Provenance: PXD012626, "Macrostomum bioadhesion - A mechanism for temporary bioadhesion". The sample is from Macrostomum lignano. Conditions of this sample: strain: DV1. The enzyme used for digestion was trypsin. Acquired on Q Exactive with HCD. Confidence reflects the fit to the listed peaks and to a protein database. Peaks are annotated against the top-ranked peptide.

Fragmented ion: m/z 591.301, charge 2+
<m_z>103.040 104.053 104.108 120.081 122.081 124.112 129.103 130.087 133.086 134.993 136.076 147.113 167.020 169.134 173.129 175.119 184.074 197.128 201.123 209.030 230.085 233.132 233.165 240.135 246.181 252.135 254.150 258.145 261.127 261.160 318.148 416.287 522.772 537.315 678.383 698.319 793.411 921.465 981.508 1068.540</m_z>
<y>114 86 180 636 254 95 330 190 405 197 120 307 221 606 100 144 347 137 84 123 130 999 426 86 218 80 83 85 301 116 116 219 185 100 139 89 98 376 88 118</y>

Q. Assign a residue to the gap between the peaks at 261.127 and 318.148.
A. They sit 57.021 apart, and that matches glycine (G) (residue mass 57.021).

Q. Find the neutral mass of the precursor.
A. Using (m/z − 1.00728) × 2, the mass is 1180.587 Da.

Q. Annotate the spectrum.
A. 104.053 (Imm-M) | 120.081 (Imm-F) | 129.103 (y1-H2O) | 130.087 (y1-NH3) | 147.113 (y1) | 197.128 (b2-CH4SO) | 233.132 (a2) | 246.181 (y2) | 254.150 (b3-CH4SO) | 261.127 (b2) | 318.148 (b3) | 416.287 (y4) | 678.383 (y6) | 793.411 (y7) | 921.465 (y9)

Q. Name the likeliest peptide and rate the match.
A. M(ox)LGADFDGLVK (very high, 99%)